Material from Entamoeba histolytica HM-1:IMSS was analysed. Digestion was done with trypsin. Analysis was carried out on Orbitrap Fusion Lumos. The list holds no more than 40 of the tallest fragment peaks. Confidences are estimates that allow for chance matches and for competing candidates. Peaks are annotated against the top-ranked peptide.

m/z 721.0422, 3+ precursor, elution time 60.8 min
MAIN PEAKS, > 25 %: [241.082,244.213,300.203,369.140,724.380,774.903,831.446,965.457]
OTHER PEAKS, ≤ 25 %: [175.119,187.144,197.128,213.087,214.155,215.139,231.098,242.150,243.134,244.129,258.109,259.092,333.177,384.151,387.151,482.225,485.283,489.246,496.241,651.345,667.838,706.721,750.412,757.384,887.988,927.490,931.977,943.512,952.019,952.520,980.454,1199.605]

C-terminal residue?
Lysine [K].

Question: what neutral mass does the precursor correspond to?
The calculation (m/z − 1.00728) × 3 returns 2160.105 Da.

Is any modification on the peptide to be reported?
Nope.

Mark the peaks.
333.177 y3 +GEK, 496.241 y4 +Y, 965.457 y9, 667.838 y12 2+ +NRV, 724.380 y13 2+ +I, 774.903 y14 2+ +T, 831.446 y15 2+ +L, 887.988 y16 2+ +L, 952.019 y17 2+ +Q, 259.092 b2 +EE, 387.151 b3 +Q, 943.512 y17-NH3 2+, 241.082 b2-H2O, 369.140 b3-H2O, 482.225 b4-H2O, 231.098 a2, 187.144 internal-LT-CO, 197.128 internal-VP, 214.155 internal-QL-CO, 215.139 internal-LT, 242.150 internal-QL, 258.109 internal-EQ, 485.283 internal-TINR, 952.520 y17 2+ 13C

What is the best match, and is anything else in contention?
EEQLLTINRVPGESVYGEK
ID confidence: 99%

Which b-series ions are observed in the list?
b2 and b3.

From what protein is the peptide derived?
rRNA 2'-O-methyltransferase fibrillarin (EHI_118840, C4LYN2), residues 89 to 107.

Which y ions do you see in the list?
y3, y4, y9, y12, y13, y14, y15, y16 and y17.